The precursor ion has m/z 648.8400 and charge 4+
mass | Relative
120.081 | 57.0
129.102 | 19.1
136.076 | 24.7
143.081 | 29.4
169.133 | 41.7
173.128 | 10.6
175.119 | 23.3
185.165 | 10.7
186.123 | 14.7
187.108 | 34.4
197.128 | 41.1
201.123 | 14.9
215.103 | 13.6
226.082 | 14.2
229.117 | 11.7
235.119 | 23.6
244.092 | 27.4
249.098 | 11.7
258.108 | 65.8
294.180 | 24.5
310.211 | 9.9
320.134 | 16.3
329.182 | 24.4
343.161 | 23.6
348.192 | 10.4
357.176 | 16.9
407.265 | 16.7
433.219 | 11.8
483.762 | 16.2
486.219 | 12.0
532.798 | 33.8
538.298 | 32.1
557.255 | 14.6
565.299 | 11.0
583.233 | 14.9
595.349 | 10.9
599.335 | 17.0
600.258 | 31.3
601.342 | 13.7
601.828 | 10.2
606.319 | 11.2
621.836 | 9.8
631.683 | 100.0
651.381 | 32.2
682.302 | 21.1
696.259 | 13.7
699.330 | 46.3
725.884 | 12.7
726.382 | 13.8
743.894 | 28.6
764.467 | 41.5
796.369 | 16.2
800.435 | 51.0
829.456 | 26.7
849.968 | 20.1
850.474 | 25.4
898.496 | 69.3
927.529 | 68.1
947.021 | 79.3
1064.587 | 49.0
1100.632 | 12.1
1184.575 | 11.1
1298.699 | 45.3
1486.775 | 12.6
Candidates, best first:
1. AADVENVPPVISTPHHYLISIYR as its M+1 isotope | moderate
2. AADVEN(+0.98)VPPVISTPHHYLISIYR | very low
A deamidated peptide is hard to tell from a heavier isotope of the unmodified one.
Observed mass: 2591.331 Da (M+1 peak)
Matched peaks for the first candidate: 136.076: immonium Y; 143.081: b2; 169.133: internal VP-CO; 173.128: internal IS-CO; 175.119: y1; 187.108: internal DV-CO; 197.128: internal VP; 201.123: internal IS; 215.103: internal DV; 226.082: internal EN-H2O; 229.117: internal VE; 235.119: internal PH; 244.092: internal EN; 258.108: b3; 294.180: internal VPP; 310.211: internal PVI; 329.182: a4; 343.161: internal VEN; 357.176: b4; 407.265: internal PPVI; 486.219: b5; 532.798: y8^2; 538.298: y4; 583.233: b6-NH3; 599.335: y15^3; 600.258: b6; 631.683: y16^3; 651.381: y5; 682.302: b7-NH3; 699.330: b7; 743.894: y12^2; 764.467: y6; 800.435: y13^2; 849.968: y14^2; 850.474: y14^2 13C; 898.496: y15^2; 927.529: y7; 947.021: y16^2; 1064.587: y8; 1298.699: y10; 1486.775: y12

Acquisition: Material from Homo sapiens was analysed. Sample conditions: run type: fraction series; strain: HEK293; material: cells; dose: 250 µg peptide; fraction: 05. Proteolytic enzyme: trypsin. Spectra were acquired by HCD fragmentation.